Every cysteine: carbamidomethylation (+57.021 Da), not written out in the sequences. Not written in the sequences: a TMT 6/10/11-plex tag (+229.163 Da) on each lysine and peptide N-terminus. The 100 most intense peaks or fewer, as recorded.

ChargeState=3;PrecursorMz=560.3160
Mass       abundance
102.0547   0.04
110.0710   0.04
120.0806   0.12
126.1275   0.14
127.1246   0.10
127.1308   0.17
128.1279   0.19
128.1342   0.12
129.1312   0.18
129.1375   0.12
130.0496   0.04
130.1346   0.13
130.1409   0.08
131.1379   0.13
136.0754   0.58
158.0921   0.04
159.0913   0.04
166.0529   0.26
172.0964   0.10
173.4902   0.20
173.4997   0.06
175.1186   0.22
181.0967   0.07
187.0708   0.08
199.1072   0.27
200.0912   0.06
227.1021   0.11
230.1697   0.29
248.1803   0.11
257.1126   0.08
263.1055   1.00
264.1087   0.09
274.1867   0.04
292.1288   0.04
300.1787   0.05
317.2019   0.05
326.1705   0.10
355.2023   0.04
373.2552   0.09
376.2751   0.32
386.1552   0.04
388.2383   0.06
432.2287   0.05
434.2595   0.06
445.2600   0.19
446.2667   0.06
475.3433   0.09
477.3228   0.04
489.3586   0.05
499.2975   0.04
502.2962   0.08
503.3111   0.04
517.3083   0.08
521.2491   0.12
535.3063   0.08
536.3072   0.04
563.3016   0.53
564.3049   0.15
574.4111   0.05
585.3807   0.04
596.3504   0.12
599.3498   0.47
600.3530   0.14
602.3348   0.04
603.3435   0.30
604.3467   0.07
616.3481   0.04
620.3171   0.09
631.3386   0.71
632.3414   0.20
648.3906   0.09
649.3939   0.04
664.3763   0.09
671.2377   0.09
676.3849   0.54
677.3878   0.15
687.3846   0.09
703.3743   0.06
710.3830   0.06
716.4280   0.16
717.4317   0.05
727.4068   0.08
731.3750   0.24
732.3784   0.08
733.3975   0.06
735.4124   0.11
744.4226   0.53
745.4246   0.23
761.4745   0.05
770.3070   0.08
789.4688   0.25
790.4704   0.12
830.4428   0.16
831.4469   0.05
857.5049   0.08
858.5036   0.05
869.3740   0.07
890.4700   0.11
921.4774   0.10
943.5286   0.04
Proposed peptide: GFELLYQPEVVR
Match probability: 99%
PTMs: only the fixed ones
Share of listed intensity explained: 43%
Cleavages seen: 10 of 11
Observed mass: 1677.926 Da
Stretches of unproven order: G1-F2
Matched peaks:
- y1, 175.1186
- y2, 274.1867
- y3, 373.2552
- y4, 502.2962
- y5, 599.3498
- y5 2+, 300.1787
- y6, 727.4068
- y7, 890.4700
- b2, 434.2595
- b3, 563.3016
- b4, 676.3849
- b5, 789.4688
- y1-NH3, 158.0921
- y6-NH3, 710.3830
- y6-H2O 2+, 355.2023
- a3, 535.3063
- a4, 648.3906
- a5, 761.4745
- int PEV, 326.1705
- immonium E, 102.0547
- immonium F, 120.0806
- immonium Y, 136.0754
- tag ion, 230.1697
- reporter ion, 126.1275
- reporter ion, 127.1246
- reporter ion, 127.1308
- reporter ion, 128.1279
- reporter ion, 128.1342
- reporter ion, 129.1312
- reporter ion, 129.1375
- reporter ion, 130.1346
- reporter ion, 130.1409
- reporter ion, 131.1379
- a3 isotope, 536.3072
- b3 isotope, 564.3049
- y5 isotope, 600.3530
- a4 isotope, 649.3939
- b4 isotope, 677.3878
- b5 isotope, 790.4704

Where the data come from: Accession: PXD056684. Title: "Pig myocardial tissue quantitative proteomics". Species of origin: Sus scrofa domesticus. The study asks how low cumulative doses of doxorubicin affect the myocardium of pigs with pre-existing left ventricular pressure overload from aortic banding. Sixteen pigs were split into control, doxorubicin, banding and banding plus doxorubicin groups, and the heart tissue was analysed by TMT10plex quantitative proteomics, with groups mixed within each multiplex run. The sample: strain: Large White; material: myocardial tissue. Protein digestion was performed with trypsin. Instrument: Orbitrap Fusion; fragmentation: HCD.